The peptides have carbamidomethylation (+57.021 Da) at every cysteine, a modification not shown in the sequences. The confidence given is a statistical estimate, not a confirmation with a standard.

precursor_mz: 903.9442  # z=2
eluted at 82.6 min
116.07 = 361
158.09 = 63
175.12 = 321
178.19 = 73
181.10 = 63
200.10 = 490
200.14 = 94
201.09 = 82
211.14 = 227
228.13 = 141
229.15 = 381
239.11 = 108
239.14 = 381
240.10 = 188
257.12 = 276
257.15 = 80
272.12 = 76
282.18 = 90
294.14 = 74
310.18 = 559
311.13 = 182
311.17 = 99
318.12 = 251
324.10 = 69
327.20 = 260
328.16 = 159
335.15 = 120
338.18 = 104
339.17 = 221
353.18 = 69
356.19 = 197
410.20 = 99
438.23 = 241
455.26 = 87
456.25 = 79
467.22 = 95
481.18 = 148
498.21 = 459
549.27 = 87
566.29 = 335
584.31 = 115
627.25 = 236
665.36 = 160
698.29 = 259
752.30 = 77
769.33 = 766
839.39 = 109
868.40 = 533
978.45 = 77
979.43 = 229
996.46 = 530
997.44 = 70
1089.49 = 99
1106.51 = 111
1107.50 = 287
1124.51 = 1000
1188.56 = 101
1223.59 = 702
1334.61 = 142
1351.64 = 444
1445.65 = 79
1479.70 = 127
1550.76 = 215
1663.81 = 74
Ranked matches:
1. E(+14.02)LAQQVQQVAAEYCR (90%)
Formula: C76H123N23O26S
Cleavages seen: 14 of 14
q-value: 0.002
Protein: Probable ATP-dependent RNA helicase DDX5 (Ddx5, Q61656)
Taxon: Mus musculus
Order not shown by the fragments: none
Annotation: 175.12 y1, 335.15 y2, 498.21 y3, 627.25 y4, 698.29 y5, 769.33 y6, 868.40 y7, 996.46 y8, 1124.51 y9, 1223.59 y10, 1351.64 y11, 1479.70 y12, 1663.81 y14, 257.15 b2, 456.25 b4, 584.31 b5, 158.09 y1-NH3, 318.12 y2-NH3, 481.18 y3-NH3, 752.30 y6-NH3, 978.45 y8-H2O, 979.43 y8-NH3, 1106.51 y9-H2O, 1107.50 y9-NH3, 1334.61 y11-NH3, 239.14 b2-H2O, 310.18 b3-H2O, 438.23 b4-H2O, 566.29 b5-H2O, 665.36 b6-H2O, 116.07 a1, 229.15 a2, 200.10 int AQ, 200.14 int QV-CO, 201.09 int AE, 228.13 int QV, 257.12 int QQ, 272.12 int AAE, 324.10 int YC, 328.16 int AQQ, 356.19 int QQV, 455.26 int VQQV

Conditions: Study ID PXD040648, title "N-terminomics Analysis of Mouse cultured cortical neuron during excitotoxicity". The sample was sourced from Mus musculus. Experimental condition: strain: C57BL/6; material: primary cortical neurons (embryonic, 7 days in vitro); medium: neurobasal medium with B27; extract: N-terminal peptide enrichment (TAILS); fraction: fraction 1. Digestion enzyme: trypsin. The fragmentation method was HCD, and the measurements were made on LTQ Orbitrap.